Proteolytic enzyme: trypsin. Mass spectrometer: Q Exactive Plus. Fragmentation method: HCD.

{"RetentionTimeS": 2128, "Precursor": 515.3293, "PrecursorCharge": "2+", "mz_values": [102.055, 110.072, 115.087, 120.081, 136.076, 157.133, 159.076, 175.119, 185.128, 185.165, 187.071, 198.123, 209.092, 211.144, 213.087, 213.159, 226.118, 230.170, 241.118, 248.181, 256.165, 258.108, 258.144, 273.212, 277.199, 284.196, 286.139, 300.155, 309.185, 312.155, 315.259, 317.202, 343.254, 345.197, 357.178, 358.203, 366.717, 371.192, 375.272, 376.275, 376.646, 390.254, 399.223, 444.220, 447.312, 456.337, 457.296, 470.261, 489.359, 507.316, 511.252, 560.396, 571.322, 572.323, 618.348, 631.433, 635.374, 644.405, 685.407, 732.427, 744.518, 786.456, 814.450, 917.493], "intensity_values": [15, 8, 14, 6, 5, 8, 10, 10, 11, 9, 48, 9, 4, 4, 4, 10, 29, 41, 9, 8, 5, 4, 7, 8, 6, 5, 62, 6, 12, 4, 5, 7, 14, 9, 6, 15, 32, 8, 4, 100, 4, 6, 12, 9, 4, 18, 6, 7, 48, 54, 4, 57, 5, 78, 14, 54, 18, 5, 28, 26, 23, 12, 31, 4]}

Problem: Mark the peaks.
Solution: 102.055 -> a1; 230.170 -> intact tag; 258.108 -> b2; 371.192 -> b3; 376.275 -> y1; 489.359 -> y2

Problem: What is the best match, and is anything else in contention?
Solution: (ac)-SQILGLK(tmt), 0.90

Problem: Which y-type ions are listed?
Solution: y1 and y2.

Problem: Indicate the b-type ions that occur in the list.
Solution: b2 and b3.

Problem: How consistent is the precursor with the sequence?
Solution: The calculated m/z comes out at 515.3289, for an error of +0.7 ppm.